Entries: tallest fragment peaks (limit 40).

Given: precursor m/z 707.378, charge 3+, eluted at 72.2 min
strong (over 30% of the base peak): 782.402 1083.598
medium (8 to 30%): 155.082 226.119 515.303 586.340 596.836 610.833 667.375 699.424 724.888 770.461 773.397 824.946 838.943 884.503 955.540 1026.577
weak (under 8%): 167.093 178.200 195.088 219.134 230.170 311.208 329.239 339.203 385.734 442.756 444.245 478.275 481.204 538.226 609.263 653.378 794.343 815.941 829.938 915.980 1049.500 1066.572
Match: [TMT6plex]-VADALANAAGHLDDLPGALS
Conf.: secure
PTMs: a TMT 6/10/11-plex tag on the N-terminus; Formula: C89[13C]4H151N24[15N]O31; Bond coverage: 16 of 19; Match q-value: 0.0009; Observed mass: 2119.112 Da; Specificity: one end was not made by the enzyme
Marked peaks: 155.082 -> int(PG); 167.093 -> int(GH-CO); 195.088 -> int(GH); 219.134 -> y2; 226.119 -> int(PGA); 230.170 -> tag ion; 329.239 -> b1; 339.203 -> int(LPGA); 444.245 -> y5; 481.204 -> int(HLDD); 515.303 -> b3; 586.340 -> b4; 610.833 -> b11++; 667.375 -> b12++; 699.424 -> b5; 724.888 -> b13++; 770.461 -> b6; 773.397 -> b14-H2O++; 782.402 -> b14++; 829.938 -> b15-H2O++; 838.943 -> b15++; 884.503 -> b7; 915.980 -> b17++; 955.540 -> b8; 1026.577 -> b9; 1066.572 -> b10-NH3; 1083.598 -> b10

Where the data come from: In terms of species, the sample is from Mus musculus. The digestion used trypsin. The instrument in this experiment was Orbitrap Fusion Lumos; ions were fragmented by HCD.